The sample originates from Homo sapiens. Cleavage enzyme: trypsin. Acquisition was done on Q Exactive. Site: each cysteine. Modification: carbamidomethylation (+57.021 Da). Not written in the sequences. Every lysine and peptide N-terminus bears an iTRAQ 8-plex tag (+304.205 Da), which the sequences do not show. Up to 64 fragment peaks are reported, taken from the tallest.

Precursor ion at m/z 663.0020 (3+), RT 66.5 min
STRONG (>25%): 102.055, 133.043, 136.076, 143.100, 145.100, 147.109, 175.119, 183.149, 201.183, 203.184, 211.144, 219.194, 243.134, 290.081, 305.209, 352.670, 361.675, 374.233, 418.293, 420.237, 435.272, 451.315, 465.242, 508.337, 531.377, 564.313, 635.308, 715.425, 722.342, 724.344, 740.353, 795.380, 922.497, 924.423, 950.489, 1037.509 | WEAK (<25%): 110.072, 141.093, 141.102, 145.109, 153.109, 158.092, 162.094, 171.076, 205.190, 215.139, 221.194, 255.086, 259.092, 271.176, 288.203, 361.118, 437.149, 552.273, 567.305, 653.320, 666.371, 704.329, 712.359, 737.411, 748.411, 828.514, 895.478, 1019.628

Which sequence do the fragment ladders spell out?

Converting the precursor at m/z 663.0020 (3+) to neutral mass gives 1985.984 Da.

y ions: C-terminus first, starting mass water plus a proton (19.018):
y1 175.119: +156.101 = R
y2 288.203: +113.084 = L/I
y3 435.272: +147.069 = F
y4 564.313: +129.041 = E
y5 724.344: +160.031 = C(+57.02)
y6 795.380: +71.036 = A
y7 924.423: +129.043 = E
y8 1037.509: +113.086 = L/I
Step from the final y ion to the whole peptide (MH+): 949.48 = a stretch that the mass alone does not identify

The b-ion series, read from the N-terminus, with a start of 1.007 (one proton):
b1 465.242: +464.235 = C(+57.02) with the terminal +304.21
b2 552.273: +87.031 = S
b3 653.320: +101.047 = T
b4 740.353: +87.033 = S
b6 950.489: +210.136 = a gap (could be L/I + P, in either order)

Together the steps give CSTS{210.136}LEACEFLR, with each open stretch written as its mass. L = Leu or Ile.

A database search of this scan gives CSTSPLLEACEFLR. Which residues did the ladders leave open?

PL accounts for the 210.136 gap (calc. 210.137).
Its calculated mass is 1985.986 Da, and the precursor gives 1985.984.

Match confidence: secure
Explained peaks:
- 102.06: imm(E)
- 133.04: imm(C(cam))
- 158.09: y1-NH3
- 175.12: y1
- 183.15: internal PL-CO
- 211.14: internal PL
- 215.14: internal LE-CO
- 243.13: internal LE
- 271.18: y2-NH3
- 288.20: y2
- 290.08: internal CE
- 361.12: internal EAC
- 435.27: y3
- 437.15: internal CEF
- 465.24: b1
- 552.27: b2
- 564.31: y4
- 635.31: b3-H2O
- 653.32: b3
- 712.36: a4
- 722.34: b4-H2O
- 724.34: y5
- 740.35: b4
- 795.38: y6
- 922.50: a6
- 924.42: y7
- 950.49: b6
- 1037.51: y8